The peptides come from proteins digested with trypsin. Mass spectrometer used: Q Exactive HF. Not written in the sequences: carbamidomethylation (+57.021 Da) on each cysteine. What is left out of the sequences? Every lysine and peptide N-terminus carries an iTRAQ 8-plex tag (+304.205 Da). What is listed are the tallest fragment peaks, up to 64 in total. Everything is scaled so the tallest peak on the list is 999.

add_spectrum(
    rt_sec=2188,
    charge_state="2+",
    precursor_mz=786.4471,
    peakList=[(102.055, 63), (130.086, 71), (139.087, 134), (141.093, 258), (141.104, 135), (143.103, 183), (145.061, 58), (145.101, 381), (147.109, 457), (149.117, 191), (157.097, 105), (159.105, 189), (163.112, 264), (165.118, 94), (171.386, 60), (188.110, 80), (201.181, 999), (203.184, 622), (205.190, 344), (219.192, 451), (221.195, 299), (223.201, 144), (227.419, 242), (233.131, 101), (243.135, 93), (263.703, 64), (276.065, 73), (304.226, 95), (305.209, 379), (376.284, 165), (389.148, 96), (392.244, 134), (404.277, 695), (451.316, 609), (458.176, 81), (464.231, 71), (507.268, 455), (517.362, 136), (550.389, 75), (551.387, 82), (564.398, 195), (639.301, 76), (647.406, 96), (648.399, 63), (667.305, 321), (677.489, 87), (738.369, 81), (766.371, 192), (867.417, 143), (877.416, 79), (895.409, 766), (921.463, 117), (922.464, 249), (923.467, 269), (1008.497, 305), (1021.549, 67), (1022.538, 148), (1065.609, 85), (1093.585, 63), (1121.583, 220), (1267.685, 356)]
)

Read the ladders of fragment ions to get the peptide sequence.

With a charge of 2+, the precursor at m/z 786.4471 amounts to 1570.880 Da as a neutral molecule.

y ladder as read from the C-terminus, with water plus a proton (19.018) as the base:
y1 451.316: +432.298 = K(+304.21)
y2 564.398: +113.082 = L/I
y3 677.489: +113.091 = L/I
What is left from the last y ion to MH+: 894.40 = a gap of unknown composition

b-ion series, N-terminus onward, starting at 1.007 (a proton):
b1 392.244: +391.237 = S with the terminal +304.21
b2 507.268: +115.024 = D
b3 667.305: +160.037 = C(+57.02)
b4 766.371: +99.066 = V
b5 895.409: +129.038 = E
b6 1008.497: +113.088 = L/I
b7 1121.583: +113.086 = L/I
Delta mass, final b ion to full peptide (MH+ minus water): 432.29 = K(+304.21)

Sequence matched: SDCVEILK (theoretical mass 1570.885 Da). Note that the steps do not separate L from I.

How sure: 0.99
Assigned peaks:
| m/z | ion |
|---|---|
| 102.06 | immonium E |
| 389.15 | CVE internal |
| 392.24 | b1 |
| 451.32 | y1 |
| 507.27 | b2 |
| 564.40 | y2 |
| 639.30 | a3 |
| 667.31 | b3 |
| 677.49 | y3 |
| 738.37 | a4 |
| 766.37 | b4 |
| 867.42 | a5 |
| 877.42 | b5-H2O |
| 895.41 | b5 |
| 1008.50 | b6 |
| 1065.61 | y6 |
| 1093.59 | a7 |
| 1121.58 | b7 |